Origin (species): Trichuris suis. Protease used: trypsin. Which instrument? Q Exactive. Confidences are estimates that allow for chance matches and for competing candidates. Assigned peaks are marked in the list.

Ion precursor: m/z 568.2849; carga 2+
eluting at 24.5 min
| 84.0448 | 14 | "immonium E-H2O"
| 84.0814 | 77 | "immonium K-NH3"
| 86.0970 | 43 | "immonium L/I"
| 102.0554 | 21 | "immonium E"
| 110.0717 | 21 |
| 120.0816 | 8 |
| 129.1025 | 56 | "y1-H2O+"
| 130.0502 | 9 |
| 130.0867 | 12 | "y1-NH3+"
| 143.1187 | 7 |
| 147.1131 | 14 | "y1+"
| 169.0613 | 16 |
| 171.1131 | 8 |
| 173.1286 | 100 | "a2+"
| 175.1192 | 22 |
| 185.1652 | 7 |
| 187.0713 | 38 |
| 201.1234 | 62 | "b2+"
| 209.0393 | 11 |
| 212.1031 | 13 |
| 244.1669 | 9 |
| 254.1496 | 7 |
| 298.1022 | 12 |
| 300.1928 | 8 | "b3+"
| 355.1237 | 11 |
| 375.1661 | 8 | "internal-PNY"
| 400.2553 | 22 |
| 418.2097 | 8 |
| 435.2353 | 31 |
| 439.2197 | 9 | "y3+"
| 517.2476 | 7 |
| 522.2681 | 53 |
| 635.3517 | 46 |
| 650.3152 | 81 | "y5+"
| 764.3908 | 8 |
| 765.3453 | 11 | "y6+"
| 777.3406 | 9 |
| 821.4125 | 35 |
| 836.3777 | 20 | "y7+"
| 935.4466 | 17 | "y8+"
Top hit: SLVADPNYEK (almost certain)
Modifications: none
Formula: C50H78N12O18
Precursor error: -0.4 ppm
Matched intensity: 57%
Bond coverage: 6 of 9
Species: Trichuris suis
Neutral mass: 1134.555 Da
Peptide ends: one end was not made by the enzyme